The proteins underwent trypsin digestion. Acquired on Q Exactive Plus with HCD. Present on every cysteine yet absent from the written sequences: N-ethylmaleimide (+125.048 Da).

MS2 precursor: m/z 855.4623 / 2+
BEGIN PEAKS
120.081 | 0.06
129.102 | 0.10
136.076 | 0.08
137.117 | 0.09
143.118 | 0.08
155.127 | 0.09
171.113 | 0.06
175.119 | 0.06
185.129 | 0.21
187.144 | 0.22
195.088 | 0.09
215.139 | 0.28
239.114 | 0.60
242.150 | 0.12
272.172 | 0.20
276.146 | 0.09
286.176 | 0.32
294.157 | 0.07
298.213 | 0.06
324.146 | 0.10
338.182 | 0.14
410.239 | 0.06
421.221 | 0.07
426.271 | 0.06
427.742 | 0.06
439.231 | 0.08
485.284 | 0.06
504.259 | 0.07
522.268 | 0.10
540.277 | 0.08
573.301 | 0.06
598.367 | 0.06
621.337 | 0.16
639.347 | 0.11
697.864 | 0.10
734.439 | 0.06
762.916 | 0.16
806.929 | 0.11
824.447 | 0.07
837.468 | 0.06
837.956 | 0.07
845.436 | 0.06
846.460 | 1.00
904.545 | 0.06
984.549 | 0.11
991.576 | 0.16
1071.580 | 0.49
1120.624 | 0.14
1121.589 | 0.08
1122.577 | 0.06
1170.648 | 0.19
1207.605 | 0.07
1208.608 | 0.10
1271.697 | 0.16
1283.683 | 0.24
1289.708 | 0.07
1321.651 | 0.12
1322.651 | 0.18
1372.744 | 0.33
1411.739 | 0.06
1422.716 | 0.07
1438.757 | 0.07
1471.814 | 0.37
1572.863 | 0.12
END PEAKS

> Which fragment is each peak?
175.119 = y1, 239.114 = b2, 272.172 = y2, 338.182 = b3, 421.221 = b4-H2O, 439.231 = b4, 485.284 = y4, 522.268 = b5-H2O, 540.277 = b5, 598.367 = y5, 621.337 = b6-H2O, 639.347 = b6, 846.460 = prec-H2O 2+, 984.549 = y9, 1071.580 = y10, 1170.648 = y11, 1271.697 = y12, 1322.651 = b13-NH3, 1372.744 = y13, 1438.757 = b14, 1471.814 = y14, 1572.863 = y15

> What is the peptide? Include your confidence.
HTVTTVSEGSLLNVPR
Confidence in the match: very strong, 99%
Lower-ranked matches: none in contention

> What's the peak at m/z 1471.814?
Peak at m/z 1471.814, assigned y14: the last 14 residues (VTTVSEGSLLNVPR), charge 1+.

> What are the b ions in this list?
b2, b3, b4, b5, b6 and b14.

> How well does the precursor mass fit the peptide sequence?
Theory gives m/z 855.4627; the error is then -0.4 ppm.